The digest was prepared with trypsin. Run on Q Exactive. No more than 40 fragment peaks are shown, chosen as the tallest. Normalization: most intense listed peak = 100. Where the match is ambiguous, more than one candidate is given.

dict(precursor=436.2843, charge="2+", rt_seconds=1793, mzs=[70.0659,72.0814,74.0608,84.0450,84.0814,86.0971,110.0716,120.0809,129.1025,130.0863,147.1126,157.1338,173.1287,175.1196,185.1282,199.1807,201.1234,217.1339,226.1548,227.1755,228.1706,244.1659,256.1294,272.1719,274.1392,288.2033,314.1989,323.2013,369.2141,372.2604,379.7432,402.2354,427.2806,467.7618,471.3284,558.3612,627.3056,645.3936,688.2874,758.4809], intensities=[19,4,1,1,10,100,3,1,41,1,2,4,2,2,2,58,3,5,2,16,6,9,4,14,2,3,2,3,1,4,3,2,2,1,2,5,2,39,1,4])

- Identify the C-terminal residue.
  K = lysine.

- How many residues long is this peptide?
  The peptide is 8 residues long.

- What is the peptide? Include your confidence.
  LLSSVKPK
Estimated confidence: 0.99

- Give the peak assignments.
  * 86.0971 = immonium L/I
* 199.1807 = a2
* 129.1025 = y1-H2O
* 645.3936 = y6
* 70.0659 = immonium P
* 227.1755 = b2
* 84.0814 = immonium K-NH3
* 244.1659 = y2
* 228.1706 = internal VK
* 558.3612 = y5
* 72.0814 = immonium V
* 256.1294 = internal SSV-H2O
* 372.2604 = y3
* 758.4809 = y7
* 379.7432 = y7++
* 323.2013 = y6++
* 201.1234 = internal LS
* 173.1287 = internal LS-CO
* 226.1548 = y2-H2O
* 402.2354 = internal SSVK
* 274.1392 = internal SSV
* 471.3284 = y4
* 147.1126 = y1
* 427.2806 = p-H2O++
* 314.1989 = y6-H2O++
* 130.0863 = y1-NH3

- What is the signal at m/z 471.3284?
  m/z 471.3284 is assigned as y4, that is, the last 4 residues (VKPK), charge 1+.

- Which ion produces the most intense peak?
  Peak at m/z 86.0971, assigned immonium L/I: the immonium ion of leucine or isoleucine.

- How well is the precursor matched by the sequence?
  That is an error of +0.2 ppm, since the calculated m/z is 436.2842.